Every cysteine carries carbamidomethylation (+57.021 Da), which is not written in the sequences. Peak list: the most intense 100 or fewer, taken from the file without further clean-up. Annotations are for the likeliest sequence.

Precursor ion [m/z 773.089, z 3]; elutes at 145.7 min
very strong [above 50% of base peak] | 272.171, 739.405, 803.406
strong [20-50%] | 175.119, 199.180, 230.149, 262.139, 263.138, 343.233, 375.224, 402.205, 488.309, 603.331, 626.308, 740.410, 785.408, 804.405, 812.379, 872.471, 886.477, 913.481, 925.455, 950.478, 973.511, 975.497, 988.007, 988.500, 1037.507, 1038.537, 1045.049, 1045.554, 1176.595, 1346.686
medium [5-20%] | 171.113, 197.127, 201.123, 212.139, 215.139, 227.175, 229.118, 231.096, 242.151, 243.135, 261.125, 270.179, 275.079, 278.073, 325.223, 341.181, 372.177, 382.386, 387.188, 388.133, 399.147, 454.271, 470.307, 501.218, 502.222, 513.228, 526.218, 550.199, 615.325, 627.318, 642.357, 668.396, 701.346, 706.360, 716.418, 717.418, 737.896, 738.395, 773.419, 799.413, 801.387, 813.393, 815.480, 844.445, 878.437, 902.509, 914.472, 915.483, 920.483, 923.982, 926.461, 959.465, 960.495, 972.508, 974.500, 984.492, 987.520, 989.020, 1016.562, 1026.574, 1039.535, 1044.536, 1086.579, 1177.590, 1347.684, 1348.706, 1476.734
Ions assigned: 262.139 y2 +DK; 375.224 y3 +L; 488.309 y4 +I; 603.331 y5 +D; 716.418 y6 +L; 815.480 y7 +V; 902.509 y8 +S; 1016.562 y9 +N; 1176.595 y10 +C; 1346.686 y12 +GI; 737.896 y13++ +K; 988.007 y17++; 1044.536 y18++ +I; 230.149 b2 +TK; 343.233 b3 +I; 914.472 y16-H2O++; 212.139 b2-H2O; 325.223 b3-H2O; 454.271 b4-H2O; 372.177 internal IEE; 388.133 internal EEE; 501.218 internal IEEE; 717.418 y6 13C; 738.395 y13++ 13C; 988.500 y17++ 13C; 1177.590 y10 13C; 1347.684 y12 13C
Hits:
1. TKIEEELKGICNSVLDILDK (prob. 0.90)
Modifications: only the fixed ones
Molecular formula: C100H173N25O35S
Monoisotopic mass: 2316.2247 Da
Explained intensity: 28%
Bond coverage: 13 of 19
From protein: 14-3-3 protein epsilon (MEDL_53474, A0A8S3UF93)
Taxon: Mytilus edulis
Stretches of unproven order: T1-K2, E4-L7, G9-I10, D19-K20

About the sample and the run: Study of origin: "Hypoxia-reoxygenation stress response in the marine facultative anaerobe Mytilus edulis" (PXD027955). The sample analysed here came from Mytilus edulis. Proteins were proteolysed with trypsin. The instrument used was Q Exactive.